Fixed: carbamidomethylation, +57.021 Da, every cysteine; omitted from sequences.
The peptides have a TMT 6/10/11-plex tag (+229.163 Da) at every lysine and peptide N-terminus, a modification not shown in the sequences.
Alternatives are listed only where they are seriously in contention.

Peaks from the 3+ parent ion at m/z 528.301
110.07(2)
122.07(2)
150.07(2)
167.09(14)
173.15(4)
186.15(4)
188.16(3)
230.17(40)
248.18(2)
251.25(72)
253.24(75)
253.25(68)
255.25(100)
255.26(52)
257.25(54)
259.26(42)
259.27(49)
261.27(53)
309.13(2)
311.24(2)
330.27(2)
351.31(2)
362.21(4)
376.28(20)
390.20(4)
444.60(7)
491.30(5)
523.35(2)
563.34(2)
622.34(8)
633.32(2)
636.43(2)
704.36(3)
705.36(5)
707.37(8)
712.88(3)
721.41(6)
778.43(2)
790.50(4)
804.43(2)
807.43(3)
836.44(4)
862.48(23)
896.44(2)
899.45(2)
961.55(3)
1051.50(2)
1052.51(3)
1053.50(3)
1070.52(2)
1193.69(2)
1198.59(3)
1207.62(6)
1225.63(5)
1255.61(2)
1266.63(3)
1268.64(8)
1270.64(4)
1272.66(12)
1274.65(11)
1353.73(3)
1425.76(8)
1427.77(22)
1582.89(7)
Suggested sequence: CKDVMDK (confidence 90%)
Molecular formula: C59[13C]12H122N13[15N]3O19S2; Share of listed intensity explained: 15%; Cleavages seen: 6 of 6; From protein: Adenylate kinase (MGAL_10B014075, A0A8B6GKD6); Location: 61-67
Fragment annotation: 230.17 whole tag | 862.48 b3+ | 376.28 y1+ | 622.34 y3+ | 1582.89 parent+ | 721.41 y4+ | 1207.62 b6+ | 491.30 y2+ | 362.21 a1+ | 390.20 b1+ | 836.44 y5+ | 961.55 b4+ | 1193.69 y6+

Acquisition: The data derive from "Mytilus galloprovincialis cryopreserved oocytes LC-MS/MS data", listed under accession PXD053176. Derived from Mytilus galloprovincialis. Conditions of this sample: material: oocytes; multiplexed conditions: seawater control, DMSO 1.5 M, ethylene glycol 1.5 M, each cryoprotectant with flash freezing or monitored slow freezing; fraction: 5. Proteolysis: trypsin. Data acquired on LTQ Orbitrap Elite.